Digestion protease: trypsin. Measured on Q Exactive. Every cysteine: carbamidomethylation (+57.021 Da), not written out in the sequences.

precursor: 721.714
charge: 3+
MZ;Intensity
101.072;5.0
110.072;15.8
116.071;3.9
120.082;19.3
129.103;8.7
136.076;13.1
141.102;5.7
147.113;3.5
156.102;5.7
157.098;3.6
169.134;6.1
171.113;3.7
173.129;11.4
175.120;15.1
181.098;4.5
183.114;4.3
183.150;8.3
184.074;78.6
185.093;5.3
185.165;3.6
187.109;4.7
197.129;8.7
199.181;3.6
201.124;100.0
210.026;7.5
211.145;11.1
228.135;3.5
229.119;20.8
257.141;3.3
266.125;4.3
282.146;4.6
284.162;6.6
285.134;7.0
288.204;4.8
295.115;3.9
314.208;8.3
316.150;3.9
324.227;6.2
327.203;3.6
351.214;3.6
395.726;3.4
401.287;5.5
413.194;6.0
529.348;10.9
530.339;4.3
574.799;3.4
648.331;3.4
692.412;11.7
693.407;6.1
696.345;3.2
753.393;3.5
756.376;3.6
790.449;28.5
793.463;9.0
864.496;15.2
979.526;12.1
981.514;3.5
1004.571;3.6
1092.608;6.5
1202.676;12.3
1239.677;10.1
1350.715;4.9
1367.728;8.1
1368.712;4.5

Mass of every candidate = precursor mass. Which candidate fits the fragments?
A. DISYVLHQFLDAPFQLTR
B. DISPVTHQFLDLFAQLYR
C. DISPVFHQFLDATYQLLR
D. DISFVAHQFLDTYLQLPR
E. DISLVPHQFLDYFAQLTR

C = DISPVFHQFLDATYQLLR. Matching the b and y ions to the spectrum gives 3 for A, 3 for B, 13 for C, 3 for D and 3 for E.

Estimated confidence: 99%
Peak labels:
ion	m/z
y1	175.120
y2	288.204
y3	401.287
y4	529.348
y5	692.412
y6	793.463
y7	864.496
y8	979.526
y9	1092.608
y10	1239.677
y11	1367.728
b2	229.119
b3	316.150
y11-NH3	1350.715
a2	201.124
internal-SP-CO	157.098
internal-PV-CO	169.134
internal-SP	185.093
internal-PV	197.129
internal-FH-CO	257.141
internal-HQ	266.125
internal-SPV	284.162
internal-FH	285.134
internal-FHQ	413.194
Imm-Q	101.072
Imm-H	110.072
Imm-F	120.082
Imm-Y	136.076